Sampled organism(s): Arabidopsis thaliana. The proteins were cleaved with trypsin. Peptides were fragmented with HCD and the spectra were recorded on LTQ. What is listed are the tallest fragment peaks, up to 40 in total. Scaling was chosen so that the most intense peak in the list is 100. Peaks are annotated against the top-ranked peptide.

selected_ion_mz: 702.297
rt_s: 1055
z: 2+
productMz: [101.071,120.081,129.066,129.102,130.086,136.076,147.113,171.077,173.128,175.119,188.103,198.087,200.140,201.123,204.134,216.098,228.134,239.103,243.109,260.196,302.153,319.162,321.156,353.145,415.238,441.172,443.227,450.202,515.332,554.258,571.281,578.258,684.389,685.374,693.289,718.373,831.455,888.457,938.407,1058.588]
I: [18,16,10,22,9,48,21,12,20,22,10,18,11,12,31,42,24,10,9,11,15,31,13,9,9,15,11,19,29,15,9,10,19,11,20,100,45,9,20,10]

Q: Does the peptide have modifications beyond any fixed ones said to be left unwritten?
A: Yes, the peptide bears carbamidomethylation on C6 and deamidation on N10.

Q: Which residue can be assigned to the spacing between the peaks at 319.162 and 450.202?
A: The difference is 131.040, which corresponds to methionine (M), residue mass 131.040.

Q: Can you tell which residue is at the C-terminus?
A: Lysine, written K.

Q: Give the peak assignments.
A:
101.071  a1
129.102  y1-H2O
130.086  y1-NH3
136.076  imm(Y)
147.113  y1
188.103  a2
198.087  b2-H2O
204.134  y2
216.098  b2
319.162  y3
450.202  y4
578.258  y5
693.289  parent-H2O^2+
938.407  y8

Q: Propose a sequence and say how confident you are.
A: QSSYSC(cam)IQMN(deam)GK (0.99)

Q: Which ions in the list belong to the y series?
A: y1, y2, y3, y4, y5 and y8.

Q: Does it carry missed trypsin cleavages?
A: No.

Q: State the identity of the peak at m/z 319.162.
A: You are looking at y3 at m/z 319.162, which corresponds to the last 3 residues (NGK), charge 1+.

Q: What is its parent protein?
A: Beta-ketoacyl-[acyl-carrier-protein] synthase III, chloroplastic (At1g62640, P49243), residues 285 to 296 (other genes whose proteins hold it: 2).